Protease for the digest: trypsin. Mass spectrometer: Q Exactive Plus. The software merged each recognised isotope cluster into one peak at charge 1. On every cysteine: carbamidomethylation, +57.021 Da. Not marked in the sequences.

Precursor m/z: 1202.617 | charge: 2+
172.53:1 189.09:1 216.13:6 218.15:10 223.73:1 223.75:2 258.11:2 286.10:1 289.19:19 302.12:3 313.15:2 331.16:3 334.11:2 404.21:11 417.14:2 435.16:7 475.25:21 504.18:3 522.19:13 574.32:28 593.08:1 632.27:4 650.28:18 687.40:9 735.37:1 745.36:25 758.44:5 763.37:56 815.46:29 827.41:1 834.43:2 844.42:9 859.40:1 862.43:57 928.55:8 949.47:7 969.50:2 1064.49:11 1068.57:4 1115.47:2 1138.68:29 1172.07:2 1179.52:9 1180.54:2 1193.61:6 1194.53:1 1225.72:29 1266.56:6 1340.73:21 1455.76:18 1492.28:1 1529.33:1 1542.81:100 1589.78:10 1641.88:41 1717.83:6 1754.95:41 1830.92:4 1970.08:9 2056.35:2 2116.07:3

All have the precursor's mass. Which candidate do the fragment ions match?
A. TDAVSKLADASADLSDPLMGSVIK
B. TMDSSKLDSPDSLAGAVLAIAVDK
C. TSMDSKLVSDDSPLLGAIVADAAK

The answer is C. The b and y ion matches total 0 for A, 7 for B and 30 for C.

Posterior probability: 99%
Identified fragments: y2 = 218.15, y3 = 289.19, y4 = 404.21, y5 = 475.25, y6 = 574.32, y7 = 687.40, y8 = 758.44, y9 = 815.46, y10 = 928.55, y12 = 1138.68, y13 = 1225.72, y14 = 1340.73, y15 = 1455.76, y16 = 1542.81, y17 = 1641.88, y18 = 1754.95, y20 = 1970.08, b2 = 189.09, b4 = 435.16, b5 = 522.19, b6 = 650.28, b7 = 763.37, b8 = 862.43, b9 = 949.47, b10 = 1064.49, b11 = 1179.52, b12 = 1266.56, b15 = 1589.78, b17 = 1717.83, b18 = 1830.92, b3-H2O = 302.12, b4-H2O = 417.14, b5-H2O = 504.18, b6-H2O = 632.27, b7-H2O = 745.36, b8-H2O = 844.42, a7 = 735.37, precursor-H2O 2+ = 1193.61, internal-SK = 216.13, internal-ADA = 258.11, internal-DSK-H2O = 313.15, internal-DSK = 331.16, internal-SMD = 334.11